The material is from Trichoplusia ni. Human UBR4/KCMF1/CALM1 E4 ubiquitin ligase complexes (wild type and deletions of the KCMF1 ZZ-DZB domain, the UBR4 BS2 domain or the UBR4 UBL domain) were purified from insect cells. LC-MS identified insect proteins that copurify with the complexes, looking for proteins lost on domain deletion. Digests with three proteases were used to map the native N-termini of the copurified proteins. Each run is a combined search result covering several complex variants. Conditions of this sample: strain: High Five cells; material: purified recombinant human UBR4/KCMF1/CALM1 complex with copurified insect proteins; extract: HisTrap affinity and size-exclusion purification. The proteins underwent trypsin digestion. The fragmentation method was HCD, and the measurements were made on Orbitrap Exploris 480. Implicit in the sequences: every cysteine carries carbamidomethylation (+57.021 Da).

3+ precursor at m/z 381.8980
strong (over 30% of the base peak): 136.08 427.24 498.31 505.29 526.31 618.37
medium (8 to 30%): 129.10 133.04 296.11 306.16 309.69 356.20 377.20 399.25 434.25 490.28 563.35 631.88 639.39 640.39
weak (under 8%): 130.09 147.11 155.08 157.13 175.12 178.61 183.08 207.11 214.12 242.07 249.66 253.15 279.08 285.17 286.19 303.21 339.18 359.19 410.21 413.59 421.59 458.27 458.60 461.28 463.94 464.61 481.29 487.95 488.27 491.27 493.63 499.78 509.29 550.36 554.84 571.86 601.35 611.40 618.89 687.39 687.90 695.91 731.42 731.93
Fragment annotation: 505.29: y4, 526.31: b5, 427.24: b4, 618.37: y5, 498.31: a5, 434.25: y3, 490.28: b9-H2O(2+), 309.69: y5(2+), 399.25: a4, 129.10: y1-H2O, 639.39: b6, 356.20: b3, 253.15: y4(2+), 214.12: b4(2+), 147.11: y1, 611.40: a6, 488.27: y4-NH3, 509.29: b5-NH3, 601.35: y5-NH3, 410.21: b4-NH3, 339.18: b3-NH3, 303.21: y2, 130.09: y1-NH3, 285.17: b2, 359.19: AMR internal, 178.61: b3(2+), 286.19: y2-NH3
Top hit: QRAAVLAMRK, 0.99
Elemental formula: C48H90N18O12S
Precursor error: +1.3 ppm
Cleavages seen: 8 of 9
Protein: Myosin heavy chain, non-muscle isoform X1 (LOC113492215, A0A7E5VAS2)
Residues: 1608-1617
Neutral mass: 1142.672 Da
Order not shown by the fragments: Q1-R2